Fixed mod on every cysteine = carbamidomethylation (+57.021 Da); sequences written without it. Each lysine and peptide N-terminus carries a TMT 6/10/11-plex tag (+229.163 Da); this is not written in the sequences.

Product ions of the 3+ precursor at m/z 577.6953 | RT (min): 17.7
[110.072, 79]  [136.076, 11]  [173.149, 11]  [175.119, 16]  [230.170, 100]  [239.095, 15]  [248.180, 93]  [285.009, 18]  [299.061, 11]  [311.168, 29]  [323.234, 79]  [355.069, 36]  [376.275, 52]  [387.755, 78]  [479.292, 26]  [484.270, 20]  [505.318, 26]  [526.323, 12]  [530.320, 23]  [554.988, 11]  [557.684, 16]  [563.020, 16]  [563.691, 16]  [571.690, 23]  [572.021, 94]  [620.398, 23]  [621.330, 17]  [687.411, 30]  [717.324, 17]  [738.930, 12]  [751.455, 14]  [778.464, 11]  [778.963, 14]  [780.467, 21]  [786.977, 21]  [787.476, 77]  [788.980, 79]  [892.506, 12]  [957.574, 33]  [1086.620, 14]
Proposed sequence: GKTPDEIRK (confidence 85%)
Monoisotopic mass: 1730.0659 Da
Error: -1.1 ppm
Share of listed intensity explained: 38%
Protein: S-phase kinase-associated protein 1 (I6LKV1)
Residues the ladder does not order: G1-D5, I7-R8
Explained peaks: tag ion (230.170), y3++ (323.234), y1+ (376.275), y4++ (387.755), b5++ (479.292), prec-H2O+++ (571.690), prec-NH3+++ (572.021), b5+ (957.574), b6+ (1086.620)

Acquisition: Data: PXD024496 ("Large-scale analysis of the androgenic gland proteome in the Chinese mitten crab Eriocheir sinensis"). The sample under study is from Eriocheir sinensis. Androgenic glands ground in liquid nitrogen, sonicated in lysis buffer, proteins digested; peptides likely fractionated and analysed by LC-MS/MS on a Q Exactive HF. Sample details: material: androgenic gland. Digestion protease: trypsin. The mass spectrometer used was Q Exactive HF, with HCD as the fragmentation method.